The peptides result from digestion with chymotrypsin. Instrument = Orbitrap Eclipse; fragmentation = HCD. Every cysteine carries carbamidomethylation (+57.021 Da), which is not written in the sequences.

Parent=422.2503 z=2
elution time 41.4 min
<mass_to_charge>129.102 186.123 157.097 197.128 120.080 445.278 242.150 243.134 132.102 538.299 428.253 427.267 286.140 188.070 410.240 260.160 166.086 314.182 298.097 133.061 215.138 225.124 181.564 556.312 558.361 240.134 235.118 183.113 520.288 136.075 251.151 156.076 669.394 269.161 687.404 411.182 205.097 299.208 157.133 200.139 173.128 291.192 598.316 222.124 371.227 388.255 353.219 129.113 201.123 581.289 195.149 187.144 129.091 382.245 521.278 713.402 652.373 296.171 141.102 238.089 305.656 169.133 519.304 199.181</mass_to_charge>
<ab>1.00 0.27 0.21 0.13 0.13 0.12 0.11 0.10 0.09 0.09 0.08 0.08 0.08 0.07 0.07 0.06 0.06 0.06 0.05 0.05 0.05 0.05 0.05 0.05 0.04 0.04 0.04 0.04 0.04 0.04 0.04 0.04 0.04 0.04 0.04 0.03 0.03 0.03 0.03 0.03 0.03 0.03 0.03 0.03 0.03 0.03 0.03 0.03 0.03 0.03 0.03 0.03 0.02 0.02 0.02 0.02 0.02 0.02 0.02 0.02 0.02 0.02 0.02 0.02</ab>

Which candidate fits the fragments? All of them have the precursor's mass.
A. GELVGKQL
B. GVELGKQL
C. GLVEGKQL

It's B: GVELGKQL.

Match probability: 0.99
Annotated peaks: y1 (132.102), y2 (260.160), y3 (388.255), y4 (445.278), y5 (558.361), y6 (687.404), b2 (157.097), b3 (286.140), y2-18 (242.150), y2-17 (243.134), y3-17 (371.227), y4-18 (427.267), y4-17 (428.253), y6-18 (669.394), a2 (129.102), int GK (186.123), int LGK (299.208), int GKQ (314.182)